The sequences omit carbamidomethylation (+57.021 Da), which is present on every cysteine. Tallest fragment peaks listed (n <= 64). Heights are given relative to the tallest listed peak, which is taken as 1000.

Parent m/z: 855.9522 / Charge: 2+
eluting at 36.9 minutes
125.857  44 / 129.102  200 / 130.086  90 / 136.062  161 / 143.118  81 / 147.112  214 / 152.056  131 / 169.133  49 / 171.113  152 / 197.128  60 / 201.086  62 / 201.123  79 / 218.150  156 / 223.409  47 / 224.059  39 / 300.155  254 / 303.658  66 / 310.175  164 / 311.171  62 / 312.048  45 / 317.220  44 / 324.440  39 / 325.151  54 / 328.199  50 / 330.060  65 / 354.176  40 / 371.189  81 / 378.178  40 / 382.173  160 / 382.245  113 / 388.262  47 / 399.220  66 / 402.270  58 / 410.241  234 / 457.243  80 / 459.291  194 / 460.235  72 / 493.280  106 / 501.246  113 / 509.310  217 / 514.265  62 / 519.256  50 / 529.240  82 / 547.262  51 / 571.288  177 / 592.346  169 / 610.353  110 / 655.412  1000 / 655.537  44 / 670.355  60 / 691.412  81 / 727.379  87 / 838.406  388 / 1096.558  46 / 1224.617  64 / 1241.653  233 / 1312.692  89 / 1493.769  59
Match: VAEVAPEERENVAVAK - confident
Formula: C73H123N21O26; Matched intensity: 29%; Protein match: Splicing regulator SDE2 (SDE2, Q6IQ49); Position in protein: 354-369; Taxon: Homo sapiens; Measured neutral mass: 1709.890 Da
Fragment annotation:
125.857  44 (?) / 129.102  200 (y1-H2O) / 130.086  90 (y1-NH3) / 136.062  161 (?) / 143.118  81 (a2) / 147.112  214 (y1) / 152.056  131 (?) / 169.133  49 (?) / 171.113  152 (b2) / 197.128  60 (?) / 201.086  62 (?) / 201.123  79 (y2-NH3) / 218.150  156 (y2) / 223.409  47 (?) / 224.059  39 (?) / 300.155  254 (b3) / 303.658  66 (?) / 310.175  164 (?) / 311.171  62 (?) / 312.048  45 (?) / 317.220  44 (y3) / 324.440  39 (?) / 325.151  54 (?) / 328.199  50 (?) / 330.060  65 (?) / 354.176  40 (?) / 371.189  81 (?) / 378.178  40 (?) / 382.173  160 (?) / 382.245  113 (?) / 388.262  47 (y4) / 399.220  66 (b4) / 402.270  58 (?) / 410.241  234 (?) / 457.243  80 (?) / 459.291  194 (?) / 460.235  72 (?) / 493.280  106 (?) / 501.246  113 (?) / 509.310  217 (?) / 514.265  62 (?) / 519.256  50 (?) / 529.240  82 (int EREN) / 547.262  51 (b10-NH3++) / 571.288  177 (?) / 592.346  169 (?) / 610.353  110 (?) / 655.412  1000 (?) / 655.537  44 (?) / 670.355  60 (?) / 691.412  81 (?) / 727.379  87 (?) / 838.406  388 (?) / 1096.558  46 (?) / 1224.617  64 (y11-NH3) / 1241.653  233 (y11) / 1312.692  89 (y12) / 1493.769  59 (b14)

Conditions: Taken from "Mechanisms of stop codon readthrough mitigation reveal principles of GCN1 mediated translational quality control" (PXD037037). Organisms in this study: Caenorhabditis elegans and Homo sapiens. Digested with trypsin. These are HCD spectra acquired on Q Exactive HF.